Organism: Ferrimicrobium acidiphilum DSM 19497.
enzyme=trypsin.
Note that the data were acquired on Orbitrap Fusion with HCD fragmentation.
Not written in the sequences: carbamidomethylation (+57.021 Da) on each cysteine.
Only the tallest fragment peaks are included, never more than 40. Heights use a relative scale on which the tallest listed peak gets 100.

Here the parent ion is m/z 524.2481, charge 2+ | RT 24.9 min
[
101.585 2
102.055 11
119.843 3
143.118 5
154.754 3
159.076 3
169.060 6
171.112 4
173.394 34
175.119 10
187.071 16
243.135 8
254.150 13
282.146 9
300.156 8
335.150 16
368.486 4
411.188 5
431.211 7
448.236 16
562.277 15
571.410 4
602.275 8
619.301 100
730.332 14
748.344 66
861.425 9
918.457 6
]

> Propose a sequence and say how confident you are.
EGLEGNLCR
Conf.: secure

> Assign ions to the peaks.
a1 (102.055), GL-28 internal (143.118), a2 (159.076), b2-18 (169.060), GL internal (171.112), y1 (175.119), b2 (187.071), LE internal (243.135), b3-18 (282.146), b3 (300.156), y2 (335.150), b4-18 (411.188), y3 (448.236), y4 (562.277), y5-17 (602.275), y5 (619.301), y6-18 (730.332), y6 (748.344), y7 (861.425), y8 (918.457)

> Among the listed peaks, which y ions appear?
y1, y2, y3, y4, y5, y6, y7 and y8.

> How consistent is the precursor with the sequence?
That is an error of +0.1 ppm, since the calculated m/z is 524.2480.